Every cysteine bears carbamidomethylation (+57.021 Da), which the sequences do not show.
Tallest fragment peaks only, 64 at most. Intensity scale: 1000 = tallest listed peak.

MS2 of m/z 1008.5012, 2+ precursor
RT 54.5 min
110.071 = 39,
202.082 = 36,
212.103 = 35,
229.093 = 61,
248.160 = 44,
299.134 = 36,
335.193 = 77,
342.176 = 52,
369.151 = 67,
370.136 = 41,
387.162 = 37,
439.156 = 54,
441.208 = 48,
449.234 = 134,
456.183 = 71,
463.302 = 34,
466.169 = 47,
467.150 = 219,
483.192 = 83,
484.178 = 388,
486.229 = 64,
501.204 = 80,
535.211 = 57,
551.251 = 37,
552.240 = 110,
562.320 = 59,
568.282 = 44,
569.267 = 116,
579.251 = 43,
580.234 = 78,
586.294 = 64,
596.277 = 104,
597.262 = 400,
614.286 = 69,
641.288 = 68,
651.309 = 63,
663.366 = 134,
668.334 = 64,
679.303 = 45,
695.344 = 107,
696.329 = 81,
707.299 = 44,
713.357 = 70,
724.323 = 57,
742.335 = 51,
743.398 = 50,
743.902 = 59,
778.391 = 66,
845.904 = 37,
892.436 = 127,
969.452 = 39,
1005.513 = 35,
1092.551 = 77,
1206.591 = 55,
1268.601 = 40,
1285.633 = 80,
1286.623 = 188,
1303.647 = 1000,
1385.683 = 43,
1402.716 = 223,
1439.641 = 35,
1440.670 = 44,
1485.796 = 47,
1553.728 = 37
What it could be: {"QGSNNIVPNSINDTINSTK": "99%"}
Molecular formula: C82H138N26O33
Calculated mass: 2014.9920 Da
Explained intensity: 70%
Backbone bonds with an ion: 14 of 18
Taxon: Homo sapiens
Neutral mass: 2014.988 Da
Residues the ladder does not order: Q1-N4, T18-K19
Peaks accounted for:
110.071 = 39 = unknown,
202.082 = 36 = internal SN,
212.103 = 35 = internal PN,
229.093 = 61 = internal NN,
248.160 = 44 = y(2),
299.134 = 36 = internal PNS,
335.193 = 77 = y(3),
342.176 = 52 = internal NNI,
369.151 = 67 = b(4)-H2O,
370.136 = 41 = b(4)-NH3,
387.162 = 37 = b(4),
439.156 = 54 = unknown,
441.208 = 48 = unknown,
449.234 = 134 = y(4),
456.183 = 71 = unknown,
463.302 = 34 = unknown,
466.169 = 47 = unknown,
467.150 = 219 = unknown,
483.192 = 83 = b(5)-H2O,
484.178 = 388 = b(5)-NH3,
486.229 = 64 = unknown,
501.204 = 80 = b(5),
535.211 = 57 = unknown,
551.251 = 37 = unknown,
552.240 = 110 = unknown,
562.320 = 59 = y(5),
568.282 = 44 = unknown,
569.267 = 116 = unknown,
579.251 = 43 = unknown,
580.234 = 78 = unknown,
586.294 = 64 = a(6),
596.277 = 104 = b(6)-H2O,
597.262 = 400 = b(6)-NH3,
614.286 = 69 = b(6),
641.288 = 68 = internal PNSIND,
651.309 = 63 = unknown,
663.366 = 134 = y(6),
668.334 = 64 = unknown,
679.303 = 45 = unknown,
695.344 = 107 = b(7)-H2O,
696.329 = 81 = b(7)-NH3,
707.299 = 44 = unknown,
713.357 = 70 = b(7),
724.323 = 57 = unknown,
742.335 = 51 = unknown,
743.398 = 50 = unknown,
743.902 = 59 = unknown,
778.391 = 66 = y(7),
845.904 = 37 = unknown,
892.436 = 127 = y(8),
969.452 = 39 = unknown,
1005.513 = 35 = y(9),
1092.551 = 77 = y(10),
1206.591 = 55 = y(11),
1268.601 = 40 = unknown,
1285.633 = 80 = y(12)-H2O,
1286.623 = 188 = y(12)-NH3,
1303.647 = 1000 = y(12),
1385.683 = 43 = y(13)-NH3,
1402.716 = 223 = y(13),
1439.641 = 35 = unknown,
1440.670 = 44 = unknown,
1485.796 = 47 = unknown,
1553.728 = 37 = unknown

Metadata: Source organism: Homo sapiens. Sample conditions: clinical group: histologically normal; time: adult; material: testis; extract: basic reversed-phase peptide fractionation; method: basic reversed-phase fractionation, LTQ Orbitrap Elite; fraction: 09. Proteins were cut into peptides with trypsin. Fragmentation was carried out by HCD.